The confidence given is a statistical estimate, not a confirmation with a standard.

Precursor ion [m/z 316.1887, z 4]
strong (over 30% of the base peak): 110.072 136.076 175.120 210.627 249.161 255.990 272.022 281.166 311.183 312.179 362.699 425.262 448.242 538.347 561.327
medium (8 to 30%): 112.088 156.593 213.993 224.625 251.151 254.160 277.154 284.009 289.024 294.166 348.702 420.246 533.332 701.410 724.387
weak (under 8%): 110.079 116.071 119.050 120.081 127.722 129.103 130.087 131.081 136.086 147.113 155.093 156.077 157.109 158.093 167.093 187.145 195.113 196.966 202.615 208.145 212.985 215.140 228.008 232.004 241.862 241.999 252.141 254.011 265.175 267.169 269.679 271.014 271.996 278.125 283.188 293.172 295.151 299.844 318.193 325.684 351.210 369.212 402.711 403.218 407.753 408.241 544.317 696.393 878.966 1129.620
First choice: RPGHLYLLHR
Est. probability: 0.99
Runners-up: none found
Modified residues: none | Molecular formula: C58H92N20O12 | Precursor error: +4.2 ppm | Protein: Protein FAM43A (FAM43A, Q8N2R8) | Position in protein: 130-139 | Protein's organism: Homo sapiens | Observed mass: 1260.726 Da | Order not shown by the fragments: none
Ions assigned: 110.072 -> Imm-H; 112.088 -> Imm-R-NH3; 136.076 -> Imm-Y; 156.593 -> y2++; 157.109 -> y1-H2O; 158.093 -> y1-NH3; 175.120 -> y1; 224.625 -> b4++; 249.161 -> internal LY-CO; 251.151 -> internal HL; 254.160 -> b2; 269.679 -> y4++; 277.154 -> internal LY; 281.166 -> b5++; 283.188 -> a3; 293.172 -> b3-H2O; 294.166 -> y2-H2O; 295.151 -> y2-NH3; 311.183 -> b3; 312.179 -> y2; 351.210 -> y5++; 362.699 -> b6++; 369.212 -> y9+++; 407.753 -> y6++; 408.241 -> y3-NH3; 420.246 -> a4; 425.262 -> y3; 448.242 -> b4; 533.332 -> a5; 538.347 -> y4; 544.317 -> b9++; 561.327 -> b5; 696.393 -> a6; 701.410 -> y5; 724.387 -> b6

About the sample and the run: The origin of the sample is Homo sapiens. Cleavage enzyme: trypsin. Fragmentation type: HCD.